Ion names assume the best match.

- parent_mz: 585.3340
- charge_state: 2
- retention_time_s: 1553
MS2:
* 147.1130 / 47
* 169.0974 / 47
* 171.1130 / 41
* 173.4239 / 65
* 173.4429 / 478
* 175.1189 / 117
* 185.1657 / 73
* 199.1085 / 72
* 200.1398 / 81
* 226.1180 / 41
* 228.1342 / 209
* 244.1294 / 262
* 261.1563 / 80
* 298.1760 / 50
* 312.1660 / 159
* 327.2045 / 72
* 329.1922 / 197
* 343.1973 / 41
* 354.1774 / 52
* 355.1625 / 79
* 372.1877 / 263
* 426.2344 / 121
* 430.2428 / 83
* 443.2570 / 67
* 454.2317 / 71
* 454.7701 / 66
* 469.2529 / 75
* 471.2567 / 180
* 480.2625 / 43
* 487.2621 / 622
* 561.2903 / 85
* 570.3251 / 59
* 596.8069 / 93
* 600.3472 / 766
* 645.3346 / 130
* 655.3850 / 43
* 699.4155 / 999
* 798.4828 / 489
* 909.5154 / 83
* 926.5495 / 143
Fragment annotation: {"y1": 175.1189, "y3": 329.1922, "y4": 430.2428, "y5": 487.2621, "y6": 600.3472, "y7": 699.4155, "y8": 798.4828, "y9": 926.5495, "b3": 244.1294, "b4": 372.1877, "b5": 471.2567, "b6": 570.3251, "y3-17": 312.1660, "y5-18": 469.2529, "y9-17": 909.5154, "y9-18^2": 454.7701, "b3-18": 226.1180, "b4-18": 354.1774, "b4-17": 355.1625, "b5-17": 454.2317, "int IG": 171.1130, "int TP": 199.1085, "int VQ-28": 200.1398, "int VQ": 228.1342, "int VQV": 327.2045}
Top candidate: SGVQVVIGTPGR (confidence 0.99)
Modified residues: none | Theoretical neutral mass: 1168.6564 Da | Mass error: -2.5 ppm | Intensity explained: 78% | Bonds covered: 8 of 11 | Protein: ATP-dependent RNA helicase CshA (CD630_07610, Q189V7) | Protein's organism: Clostridioides difficile | Precursor neutral mass: 1168.653 Da | Residues whose order the peaks leave open: S1-V3, P10-G11

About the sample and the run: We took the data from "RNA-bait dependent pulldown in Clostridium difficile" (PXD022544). Source species: Clostridioides difficile 630. RNA-binding proteins of Clostridium difficile strain 630 were captured from cell lysate with biotinylated bait RNAs on streptavidin beads and identified by mass spectrometry. Conditions of this sample: strain: 630; material: cell lysate; extract: RNA-bait pull-down eluate (streptavidin beads). Digestion protease: trypsin. For these measurements the instrument was Orbitrap Fusion and fragmentation was done by HCD.